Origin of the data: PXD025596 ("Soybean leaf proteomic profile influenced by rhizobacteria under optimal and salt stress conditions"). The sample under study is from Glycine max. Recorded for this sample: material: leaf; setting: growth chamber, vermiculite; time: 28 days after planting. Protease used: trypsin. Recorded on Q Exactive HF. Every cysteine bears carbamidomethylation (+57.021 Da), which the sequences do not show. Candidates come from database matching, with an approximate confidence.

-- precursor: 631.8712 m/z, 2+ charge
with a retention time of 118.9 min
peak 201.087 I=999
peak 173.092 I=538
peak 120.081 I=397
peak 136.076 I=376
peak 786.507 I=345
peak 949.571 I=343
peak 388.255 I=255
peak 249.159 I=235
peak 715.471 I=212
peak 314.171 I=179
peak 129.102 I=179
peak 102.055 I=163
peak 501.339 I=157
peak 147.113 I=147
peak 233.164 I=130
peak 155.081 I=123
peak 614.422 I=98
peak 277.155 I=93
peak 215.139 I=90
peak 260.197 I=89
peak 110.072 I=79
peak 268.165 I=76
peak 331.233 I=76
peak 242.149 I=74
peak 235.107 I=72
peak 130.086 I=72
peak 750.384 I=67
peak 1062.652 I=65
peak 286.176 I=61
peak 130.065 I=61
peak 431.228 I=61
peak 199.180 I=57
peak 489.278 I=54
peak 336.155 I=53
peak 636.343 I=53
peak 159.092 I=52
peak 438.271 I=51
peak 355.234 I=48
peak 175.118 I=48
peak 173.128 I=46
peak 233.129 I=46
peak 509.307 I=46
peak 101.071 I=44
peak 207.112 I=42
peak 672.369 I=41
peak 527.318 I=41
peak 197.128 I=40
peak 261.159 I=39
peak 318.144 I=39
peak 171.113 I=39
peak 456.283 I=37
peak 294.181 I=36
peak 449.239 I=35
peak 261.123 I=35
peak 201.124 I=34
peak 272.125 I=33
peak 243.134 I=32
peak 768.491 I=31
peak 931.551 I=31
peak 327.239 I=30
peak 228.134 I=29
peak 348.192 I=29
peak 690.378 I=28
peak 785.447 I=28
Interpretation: AEIYATLLGALK [almost certain, 99%]
Modified residues: none; Molecular formula: C59H99N13O17; Theoretical neutral mass: 1261.7282 Da; Explained intensity: 73%; Bond coverage: 10 of 11; Measured neutral mass: 1261.728 Da
Interpreted peaks:
- 102.055: Imm-E
- 129.102: y1-H2O
- 130.086: y1-NH3
- 136.076: Imm-Y
- 147.113: y1
- 171.113: LG internal
- 173.092: a2
- 197.128: TL-H2O internal
- 201.087: b2
- 207.112: YA-CO internal
- 215.139: TL internal
- 235.107: YA internal
- 242.149: LGA internal
- 243.134: EI internal
- 249.159: IY-CO internal
- 260.197: y2
- 277.155: IY internal
- 286.176: a3
- 314.171: b3
- 318.144: YAT-H2O internal
- 331.233: y3
- 336.155: YAT internal
- 348.192: IYA internal
- 355.234: LLGA internal
- 388.255: y4
- 449.239: IYAT internal
- 501.339: y5
- 614.422: y6
- 715.471: y7
- 768.491: y8-H2O
- 786.507: y8
- 949.571: y9
- 1062.652: y10